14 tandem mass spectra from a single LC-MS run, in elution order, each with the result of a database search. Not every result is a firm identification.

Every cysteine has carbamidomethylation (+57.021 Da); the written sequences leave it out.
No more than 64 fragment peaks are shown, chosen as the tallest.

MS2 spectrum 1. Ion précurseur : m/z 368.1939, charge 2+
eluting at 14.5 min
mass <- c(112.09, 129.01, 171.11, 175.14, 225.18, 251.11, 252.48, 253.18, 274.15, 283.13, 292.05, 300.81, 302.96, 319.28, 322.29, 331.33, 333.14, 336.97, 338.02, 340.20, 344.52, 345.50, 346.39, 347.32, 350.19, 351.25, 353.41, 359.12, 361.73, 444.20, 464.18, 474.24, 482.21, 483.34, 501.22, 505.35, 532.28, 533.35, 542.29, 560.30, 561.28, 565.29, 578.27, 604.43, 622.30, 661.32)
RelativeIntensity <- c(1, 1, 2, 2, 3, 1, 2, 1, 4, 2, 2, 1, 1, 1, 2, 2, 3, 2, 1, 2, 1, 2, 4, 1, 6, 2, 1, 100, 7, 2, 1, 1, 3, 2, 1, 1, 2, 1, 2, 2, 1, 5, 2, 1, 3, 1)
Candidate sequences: {"IGTMASR": "99%"}
Elemental formula: C29H54N10O10S; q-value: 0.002; Residues whose order the peaks leave open: T3-M4, A5-R7
Assignments:
- prec-H2O²⁺, 359.12
- y_5, 565.29
- y_5-H2O²⁺, 274.15
- y_3, 333.14
- y_6, 622.30
- y_5²⁺, 283.13

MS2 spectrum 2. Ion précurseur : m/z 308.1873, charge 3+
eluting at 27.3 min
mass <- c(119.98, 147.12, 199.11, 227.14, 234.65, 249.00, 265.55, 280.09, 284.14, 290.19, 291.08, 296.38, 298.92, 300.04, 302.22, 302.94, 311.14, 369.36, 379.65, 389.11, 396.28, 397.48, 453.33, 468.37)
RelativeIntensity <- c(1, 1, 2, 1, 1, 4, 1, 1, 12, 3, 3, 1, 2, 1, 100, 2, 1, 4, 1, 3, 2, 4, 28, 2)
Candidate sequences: {"QGGLGIIHK": "98%"}
Elemental formula: C41H71N13O11; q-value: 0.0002; Residues whose order the peaks leave open: Q1-G2, G3-I6, H8-K9
Assignments:
- prec-H2O³⁺, 302.22
- y_2, 284.14
- y_7²⁺, 369.36
- y_3²⁺, 199.11

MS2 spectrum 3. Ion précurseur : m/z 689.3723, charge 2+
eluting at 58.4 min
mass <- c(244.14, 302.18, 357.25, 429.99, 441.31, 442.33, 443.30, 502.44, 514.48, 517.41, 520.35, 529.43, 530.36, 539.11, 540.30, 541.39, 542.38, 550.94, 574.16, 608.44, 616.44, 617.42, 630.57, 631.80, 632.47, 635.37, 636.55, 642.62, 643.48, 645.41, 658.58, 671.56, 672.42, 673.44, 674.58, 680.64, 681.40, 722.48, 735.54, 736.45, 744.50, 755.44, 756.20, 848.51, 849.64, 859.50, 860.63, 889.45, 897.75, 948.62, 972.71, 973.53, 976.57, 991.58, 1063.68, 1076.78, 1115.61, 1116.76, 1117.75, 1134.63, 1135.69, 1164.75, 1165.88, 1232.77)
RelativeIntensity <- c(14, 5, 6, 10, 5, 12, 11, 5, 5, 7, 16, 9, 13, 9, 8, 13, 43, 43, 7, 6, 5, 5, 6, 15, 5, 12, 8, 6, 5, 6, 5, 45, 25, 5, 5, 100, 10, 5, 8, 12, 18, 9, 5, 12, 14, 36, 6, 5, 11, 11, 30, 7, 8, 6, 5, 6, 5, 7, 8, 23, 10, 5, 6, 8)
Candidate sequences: {"VNTSSGQYIAIPK": "99%"}
Elemental formula: C61H100N16O20; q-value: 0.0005; Residues whose order the peaks leave open: V1-N2, G6-Y8, I9-A10, P12-K13
Assignments:
- prec-H2O²⁺, 680.64
- b_11, 1134.63
- y_2, 244.14
- y_5, 541.39
- b_11 iso1, 1135.69
- y_9, 976.57
- b_11-H2O, 1116.76
- y_3, 357.25
- y_10, 1063.68
- y_8, 889.45
- y_11, 1164.75

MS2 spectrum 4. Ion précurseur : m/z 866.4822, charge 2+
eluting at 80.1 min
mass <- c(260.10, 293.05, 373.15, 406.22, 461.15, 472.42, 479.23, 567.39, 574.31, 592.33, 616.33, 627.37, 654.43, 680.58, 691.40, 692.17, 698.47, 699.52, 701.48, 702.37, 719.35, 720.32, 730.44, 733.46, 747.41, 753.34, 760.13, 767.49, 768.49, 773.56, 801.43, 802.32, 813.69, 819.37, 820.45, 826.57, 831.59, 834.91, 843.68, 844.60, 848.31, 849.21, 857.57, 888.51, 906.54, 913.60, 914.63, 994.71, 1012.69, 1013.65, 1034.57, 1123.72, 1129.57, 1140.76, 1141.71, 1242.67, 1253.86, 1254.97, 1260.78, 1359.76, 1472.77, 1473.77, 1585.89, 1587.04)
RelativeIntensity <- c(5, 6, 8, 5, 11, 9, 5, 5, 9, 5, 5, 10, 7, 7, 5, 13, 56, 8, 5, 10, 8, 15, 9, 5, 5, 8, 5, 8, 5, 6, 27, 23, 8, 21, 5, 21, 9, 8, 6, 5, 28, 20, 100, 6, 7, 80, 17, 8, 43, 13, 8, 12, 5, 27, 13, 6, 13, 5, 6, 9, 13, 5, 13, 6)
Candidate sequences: {"EGYELQVSKPEVIIK": "99%"}
Elemental formula: C79H130N18O25; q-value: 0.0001; Residues whose order the peaks leave open: E1-G2, P10-E11
Assignments:
- prec-H2O²⁺, 857.57
- y_8, 913.60
- y_6, 698.47
- y_9, 1012.69
- b_7-H2O, 801.43
- y_10, 1140.76
- y_7, 826.57
- b_7, 819.37
- y_8 iso1, 914.63
- b_6, 720.32
- y_11, 1253.86
- b_14, 1585.89
- y_10 iso1, 1141.71
- b_13, 1472.77
- y_9 iso1, 1013.65
- y_12²⁺, 692.17
- y_10-NH3, 1123.72
- b_4-H2O, 461.15
- y_11²⁺, 627.37
- b_6-H2O, 702.37
- b_12, 1359.76
- y_4, 472.42
- b_5-H2O, 574.31
- y_6 iso1, 699.52
- b_9, 1034.57
- y_9-H2O, 994.71
- b_8, 906.54
- b_11-H2O, 1242.67
- b_11, 1260.78
- y_13²⁺, 773.56
- b_8-H2O, 888.51
- b_14 iso1, 1587.04
- b_5, 592.33
- b_4, 479.23
- b_7 iso1, 820.45
- b_13 iso1, 1473.77
- y_11 iso1, 1254.97
- y_2, 260.10

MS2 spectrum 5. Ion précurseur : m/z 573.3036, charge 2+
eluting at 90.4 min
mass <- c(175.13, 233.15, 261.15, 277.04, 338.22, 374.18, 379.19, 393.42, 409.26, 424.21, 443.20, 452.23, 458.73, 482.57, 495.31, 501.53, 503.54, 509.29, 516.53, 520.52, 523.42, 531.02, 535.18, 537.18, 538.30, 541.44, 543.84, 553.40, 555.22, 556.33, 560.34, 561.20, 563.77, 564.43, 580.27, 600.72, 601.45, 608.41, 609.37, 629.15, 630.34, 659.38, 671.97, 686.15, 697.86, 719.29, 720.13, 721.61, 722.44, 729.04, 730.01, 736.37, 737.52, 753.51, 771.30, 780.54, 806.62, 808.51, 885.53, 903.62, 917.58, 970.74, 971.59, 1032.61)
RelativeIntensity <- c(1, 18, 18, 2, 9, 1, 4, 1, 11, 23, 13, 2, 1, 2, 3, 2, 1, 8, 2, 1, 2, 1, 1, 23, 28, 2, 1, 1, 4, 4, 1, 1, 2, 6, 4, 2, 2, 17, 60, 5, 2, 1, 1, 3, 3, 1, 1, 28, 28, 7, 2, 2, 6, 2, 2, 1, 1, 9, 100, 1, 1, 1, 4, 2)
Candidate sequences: {"LFYLAEAYR": "99%"}
Elemental formula: C56H80N12O14; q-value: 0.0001; Residues whose order the peaks leave open: none
Assignments:
- y_7, 885.53
- y_5, 609.37
- y_4, 538.30
- y_6, 722.44
- b_3, 424.21
- a_2, 233.15
- b_2, 261.15
- b_5, 608.41
- y_7²⁺, 443.20
- y_3, 409.26
- b_7, 808.51
- y_2, 338.22
- a_4, 509.29
- b_6, 737.52
- prec-H2O²⁺, 564.43
- b_8, 971.59
- y_8, 1032.61

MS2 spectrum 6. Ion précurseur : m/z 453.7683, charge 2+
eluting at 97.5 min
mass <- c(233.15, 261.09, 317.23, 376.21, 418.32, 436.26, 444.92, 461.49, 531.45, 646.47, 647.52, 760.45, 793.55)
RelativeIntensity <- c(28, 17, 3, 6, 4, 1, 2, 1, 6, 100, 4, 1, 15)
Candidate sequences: {"LFDITGLK": "99%"}
Elemental formula: C43H71N9O12; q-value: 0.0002; Residues whose order the peaks leave open: G6-L7
Assignments:
- y_6, 646.47
- a_2, 233.15
- b_2, 261.09
- y_7, 793.55
- y_5, 531.45
- b_3, 376.21
- y_4, 418.32
- y_3, 317.23
- b_7, 760.45

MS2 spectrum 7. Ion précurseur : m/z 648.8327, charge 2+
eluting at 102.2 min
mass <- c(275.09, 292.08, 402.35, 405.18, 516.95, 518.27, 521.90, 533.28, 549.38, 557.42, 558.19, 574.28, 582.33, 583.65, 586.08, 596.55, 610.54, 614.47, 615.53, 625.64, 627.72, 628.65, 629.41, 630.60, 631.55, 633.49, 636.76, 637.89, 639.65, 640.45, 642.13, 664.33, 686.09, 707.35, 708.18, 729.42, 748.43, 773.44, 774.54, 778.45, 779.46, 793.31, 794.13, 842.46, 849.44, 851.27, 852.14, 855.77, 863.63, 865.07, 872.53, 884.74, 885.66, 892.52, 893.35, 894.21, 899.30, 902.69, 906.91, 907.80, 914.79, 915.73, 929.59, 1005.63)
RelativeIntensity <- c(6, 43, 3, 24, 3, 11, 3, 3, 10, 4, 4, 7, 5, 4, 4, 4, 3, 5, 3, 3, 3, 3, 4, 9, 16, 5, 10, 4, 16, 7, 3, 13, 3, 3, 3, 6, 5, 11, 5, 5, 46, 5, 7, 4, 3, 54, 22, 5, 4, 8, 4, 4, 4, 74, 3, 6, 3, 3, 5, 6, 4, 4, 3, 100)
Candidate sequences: {"YQIIDDFNLR": "99%"}
Elemental formula: C59H89N15O18; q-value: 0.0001; Residues whose order the peaks leave open: Y1-Q2, N8-R10
Assignments:
- y_8, 1005.63
- y_7, 892.52
- y_6, 779.46
- b_2, 292.08
- b_3, 405.18
- prec-H2O²⁺, 639.65
- y_5, 664.33
- b_4, 518.27
- y_4, 549.38
- b_2-NH3, 275.09
- b_5, 633.49
- b_6, 748.43
- y_3, 402.35
- y_7 iso1, 893.35

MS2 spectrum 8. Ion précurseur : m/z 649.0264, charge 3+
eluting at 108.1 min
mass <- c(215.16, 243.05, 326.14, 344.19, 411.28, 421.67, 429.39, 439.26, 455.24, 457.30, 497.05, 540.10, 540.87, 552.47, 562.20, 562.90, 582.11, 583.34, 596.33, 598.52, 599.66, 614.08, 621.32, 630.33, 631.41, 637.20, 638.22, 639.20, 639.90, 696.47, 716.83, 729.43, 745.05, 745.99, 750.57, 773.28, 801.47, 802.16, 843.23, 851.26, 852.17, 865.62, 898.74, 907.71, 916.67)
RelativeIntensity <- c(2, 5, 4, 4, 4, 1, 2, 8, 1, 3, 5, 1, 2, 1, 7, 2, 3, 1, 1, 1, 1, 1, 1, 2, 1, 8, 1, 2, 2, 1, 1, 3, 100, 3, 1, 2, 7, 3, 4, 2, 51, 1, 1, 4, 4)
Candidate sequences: {"IETLPVPDINHDEVLIK": "99%"}
Elemental formula: C88H145N21O28; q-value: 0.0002; Residues whose order the peaks leave open: P5-K17
Assignments:
- y_13²⁺, 745.05
- y_15²⁺, 852.17
- b_4-H2O, 439.26
- y_14²⁺, 801.47
- b_2, 243.05
- y_13³⁺, 497.05
- b_3-H2O, 326.14
- y_16²⁺, 916.67
- b_3, 344.19
- b_4, 457.30
- a_2, 215.16

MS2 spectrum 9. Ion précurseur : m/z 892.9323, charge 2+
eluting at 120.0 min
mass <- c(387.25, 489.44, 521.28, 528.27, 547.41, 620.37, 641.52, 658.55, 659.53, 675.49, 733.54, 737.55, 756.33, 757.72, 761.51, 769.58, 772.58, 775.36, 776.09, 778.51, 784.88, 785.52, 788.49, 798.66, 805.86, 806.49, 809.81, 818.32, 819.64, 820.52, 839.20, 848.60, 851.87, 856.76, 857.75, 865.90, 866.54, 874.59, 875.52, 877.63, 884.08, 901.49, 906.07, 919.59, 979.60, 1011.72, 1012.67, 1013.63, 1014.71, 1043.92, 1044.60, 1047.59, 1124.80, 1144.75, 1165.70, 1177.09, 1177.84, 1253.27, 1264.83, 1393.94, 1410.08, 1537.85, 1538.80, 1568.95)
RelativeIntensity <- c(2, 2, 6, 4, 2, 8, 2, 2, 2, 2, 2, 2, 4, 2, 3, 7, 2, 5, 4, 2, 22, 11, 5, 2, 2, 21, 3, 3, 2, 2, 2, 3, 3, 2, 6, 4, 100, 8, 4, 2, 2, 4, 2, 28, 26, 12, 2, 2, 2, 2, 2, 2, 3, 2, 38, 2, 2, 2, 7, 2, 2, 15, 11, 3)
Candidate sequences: {"YDIEVWIPSQDTYR": "90%"}
Elemental formula: C82H117N19O26; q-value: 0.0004; Residues whose order the peaks leave open: Y1-E4, S9-R14
Assignments:
- y_7, 866.54
- y_9, 1165.70
- b_7, 919.59
- y_8, 979.60
- b_6, 806.49
- b_5, 620.37
- y_10, 1264.83
- y_6, 769.58
- b_4, 521.28
- b_6-H2O, 788.49
- b_7-H2O, 901.49
- y_7-H2O, 848.60

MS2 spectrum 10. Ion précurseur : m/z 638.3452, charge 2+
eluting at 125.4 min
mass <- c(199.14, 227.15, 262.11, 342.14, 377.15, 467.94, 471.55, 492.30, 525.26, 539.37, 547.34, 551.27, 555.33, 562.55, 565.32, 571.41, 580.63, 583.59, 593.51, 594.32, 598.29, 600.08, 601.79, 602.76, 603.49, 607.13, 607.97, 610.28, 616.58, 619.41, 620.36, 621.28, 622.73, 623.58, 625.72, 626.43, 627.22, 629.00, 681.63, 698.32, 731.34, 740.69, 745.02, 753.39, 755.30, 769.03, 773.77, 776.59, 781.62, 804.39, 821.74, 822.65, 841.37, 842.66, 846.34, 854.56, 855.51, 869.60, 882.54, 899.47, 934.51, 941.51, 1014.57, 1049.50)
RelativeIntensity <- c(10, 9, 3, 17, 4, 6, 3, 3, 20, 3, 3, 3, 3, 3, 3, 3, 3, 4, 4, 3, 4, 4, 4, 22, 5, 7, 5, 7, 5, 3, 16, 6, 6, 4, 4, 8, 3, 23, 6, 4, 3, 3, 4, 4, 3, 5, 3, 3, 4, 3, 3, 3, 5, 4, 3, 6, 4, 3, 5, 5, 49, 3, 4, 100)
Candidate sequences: {"LIDPSIFLDDK": "90%"}
Elemental formula: C59H94N12O19; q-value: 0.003; Residues whose order the peaks leave open: P4-L8, D10-K11
Assignments:
- y_9, 1049.50
- y_8, 934.51
- prec-H2O²⁺, 629.00
- y_9²⁺, 525.26
- b_3, 342.14
- y_5-NH3, 620.36
- a_2, 199.14
- b_2, 227.15
- b_8, 899.47
- y_3, 377.15
- b_9, 1014.57
- y_2, 262.11

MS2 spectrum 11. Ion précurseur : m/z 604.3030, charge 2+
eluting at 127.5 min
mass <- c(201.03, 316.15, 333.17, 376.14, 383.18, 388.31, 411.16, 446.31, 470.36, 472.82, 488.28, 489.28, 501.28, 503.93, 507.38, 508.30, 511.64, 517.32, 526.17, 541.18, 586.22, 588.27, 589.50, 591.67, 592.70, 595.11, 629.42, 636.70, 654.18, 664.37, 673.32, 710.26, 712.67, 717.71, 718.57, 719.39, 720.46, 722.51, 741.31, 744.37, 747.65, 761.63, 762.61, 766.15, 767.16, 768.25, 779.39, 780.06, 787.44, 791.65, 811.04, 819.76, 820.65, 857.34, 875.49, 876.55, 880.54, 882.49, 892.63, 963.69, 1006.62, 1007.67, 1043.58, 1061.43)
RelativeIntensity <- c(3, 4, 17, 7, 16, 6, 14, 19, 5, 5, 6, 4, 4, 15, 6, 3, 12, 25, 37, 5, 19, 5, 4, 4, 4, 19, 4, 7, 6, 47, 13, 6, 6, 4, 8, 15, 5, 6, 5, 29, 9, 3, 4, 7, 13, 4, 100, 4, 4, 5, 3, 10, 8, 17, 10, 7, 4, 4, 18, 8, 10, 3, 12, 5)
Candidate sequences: {"EDALDFALWK": "99%"}
Elemental formula: C57H82N12O17; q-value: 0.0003; Residues whose order the peaks leave open: E1-A3
Assignments:
- y_6, 779.39
- y_5, 664.37
- b_5-H2O, 526.17
- b_7-H2O, 744.37
- y_4, 517.32
- y_3, 446.31
- prec-H2O²⁺, 595.11
- y_7, 892.63
- b_8-H2O, 857.34
- y_2, 333.17
- b_4-H2O, 411.16
- b_6-H2O, 673.32
- b_9-H2O, 1043.58
- b_8 or y_7-NH3, 875.49
- b_9, 1061.43

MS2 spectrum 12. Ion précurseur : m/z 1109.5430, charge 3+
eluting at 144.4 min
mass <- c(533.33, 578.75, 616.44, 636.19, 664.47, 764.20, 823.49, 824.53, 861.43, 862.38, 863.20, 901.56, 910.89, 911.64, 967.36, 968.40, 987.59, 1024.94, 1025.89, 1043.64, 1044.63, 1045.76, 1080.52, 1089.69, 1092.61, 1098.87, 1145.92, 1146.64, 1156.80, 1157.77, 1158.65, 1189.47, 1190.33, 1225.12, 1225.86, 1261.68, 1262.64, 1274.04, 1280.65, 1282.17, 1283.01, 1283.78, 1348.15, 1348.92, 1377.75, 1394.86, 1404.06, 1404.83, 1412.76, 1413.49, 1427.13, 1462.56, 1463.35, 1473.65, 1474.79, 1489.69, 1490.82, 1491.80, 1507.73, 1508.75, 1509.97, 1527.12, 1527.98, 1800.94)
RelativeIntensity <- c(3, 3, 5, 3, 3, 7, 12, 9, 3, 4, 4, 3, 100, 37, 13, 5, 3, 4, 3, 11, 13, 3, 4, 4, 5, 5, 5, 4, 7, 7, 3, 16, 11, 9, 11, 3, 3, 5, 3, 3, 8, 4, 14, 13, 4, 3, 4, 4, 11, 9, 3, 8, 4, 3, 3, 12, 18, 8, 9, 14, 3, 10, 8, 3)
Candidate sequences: {"QFEVEMDASNQDLPPVGSLILGYPIHEAEK": "90%"}
Elemental formula: C148H228N36O49S; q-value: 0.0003; Residues whose order the peaks leave open: Q1-E5, N10-Q11, P14-V16, G17-I20, G22-Y23, P24-K30
Assignments:
- y_17²⁺, 910.89
- b_27²⁺ or b_13-NH3, 1490.82
- y_22²⁺, 1189.47
- y_25²⁺, 1348.15
- y_18²⁺, 967.36
- y_7, 823.49
- b_13-H2O, 1489.69
- y_9, 1043.64
- b_13, 1507.73
- y_23²⁺, 1225.12
- y_10, 1156.80
- y_10 iso1, 1157.77
- b_5-NH3, 616.44
- y_21²⁺, 1145.92
- y_19²⁺, 1024.94
- b_11-NH3, 1262.64
- b_16, 1800.94
- b_7-H2O, 861.43
- y_24²⁺, 1282.17
- b_11-H2O, 1261.68

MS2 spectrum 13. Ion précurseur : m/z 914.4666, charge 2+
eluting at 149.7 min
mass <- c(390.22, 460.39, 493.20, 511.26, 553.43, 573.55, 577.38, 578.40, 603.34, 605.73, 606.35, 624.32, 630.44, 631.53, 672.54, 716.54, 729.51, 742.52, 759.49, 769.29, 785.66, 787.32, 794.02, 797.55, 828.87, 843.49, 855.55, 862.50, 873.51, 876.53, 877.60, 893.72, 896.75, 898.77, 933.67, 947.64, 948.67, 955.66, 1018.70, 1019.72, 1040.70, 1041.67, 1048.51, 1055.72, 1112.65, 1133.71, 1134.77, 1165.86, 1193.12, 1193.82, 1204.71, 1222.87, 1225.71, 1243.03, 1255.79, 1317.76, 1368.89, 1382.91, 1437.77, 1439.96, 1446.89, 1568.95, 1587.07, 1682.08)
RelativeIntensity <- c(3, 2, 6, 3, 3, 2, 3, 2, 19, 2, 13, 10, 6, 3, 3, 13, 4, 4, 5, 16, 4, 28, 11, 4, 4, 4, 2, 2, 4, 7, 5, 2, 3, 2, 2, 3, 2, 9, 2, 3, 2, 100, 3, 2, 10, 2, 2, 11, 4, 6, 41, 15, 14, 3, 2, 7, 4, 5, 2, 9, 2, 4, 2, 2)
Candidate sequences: {"SFFELYPDILPDMIK": "99%"}
Elemental formula: C88H130N16O24S; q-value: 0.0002; Residues whose order the peaks leave open: S1-F2, P7-I9, P11-D12, I14-K15
Assignments:
- y_9, 1041.67
- y_10, 1204.71
- b_6, 787.32
- y_5, 603.34
- b_6-H2O, 769.29
- b_10, 1225.71
- y_6, 716.54
- b_5-H2O, 606.35
- b_5, 624.32
- b_9, 1112.65
- y_11, 1317.76
- b_4-H2O, 493.20
- a_6, 759.49
- y_13²⁺, 797.55
- b_13, 1568.95
- b_4, 511.26
- y_12, 1446.89
- b_12, 1437.77

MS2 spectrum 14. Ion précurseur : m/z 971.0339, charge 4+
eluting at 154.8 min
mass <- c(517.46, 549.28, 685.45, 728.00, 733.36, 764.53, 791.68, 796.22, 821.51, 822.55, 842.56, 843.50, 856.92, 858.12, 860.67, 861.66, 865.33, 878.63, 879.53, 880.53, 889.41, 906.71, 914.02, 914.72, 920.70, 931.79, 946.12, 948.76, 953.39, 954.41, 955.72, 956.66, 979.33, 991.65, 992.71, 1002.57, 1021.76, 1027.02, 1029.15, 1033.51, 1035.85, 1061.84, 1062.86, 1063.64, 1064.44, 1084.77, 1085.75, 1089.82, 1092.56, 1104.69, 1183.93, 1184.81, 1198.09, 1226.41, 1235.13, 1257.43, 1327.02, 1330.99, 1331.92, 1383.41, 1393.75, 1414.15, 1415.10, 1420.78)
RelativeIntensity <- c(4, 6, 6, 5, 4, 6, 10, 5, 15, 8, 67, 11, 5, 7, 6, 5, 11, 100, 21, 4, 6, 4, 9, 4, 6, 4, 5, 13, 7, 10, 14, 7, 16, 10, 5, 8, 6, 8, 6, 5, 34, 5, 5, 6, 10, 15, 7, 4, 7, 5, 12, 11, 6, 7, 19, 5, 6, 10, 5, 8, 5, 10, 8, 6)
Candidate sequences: {"IYAVSTSVGPGAANLVAAAGTALANNIPVLLIPADTFATR": "60%"}
Assignments:
- y_8 or b_9, 878.63
- b_27²⁺, 1235.13
- y_21²⁺, 1084.77
- b_8, 821.51
- b_24²⁺, 1064.44
- y_13, 1414.15
- y_9, 991.65
- b_8 iso1, 822.55
- y_13 iso1, 1415.10
- y_9 iso1, 992.71
- y_10, 1104.69

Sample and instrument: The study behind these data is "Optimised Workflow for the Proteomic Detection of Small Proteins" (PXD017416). Species of origin: Bacillus subtilis subsp. subtilis str. 168. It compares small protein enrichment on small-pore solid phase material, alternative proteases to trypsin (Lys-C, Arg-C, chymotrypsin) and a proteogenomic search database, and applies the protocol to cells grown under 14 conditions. Proteolysis: trypsin. Fragmented by CID. Fragment masses are of low resolution, good to about 0.5 m/z.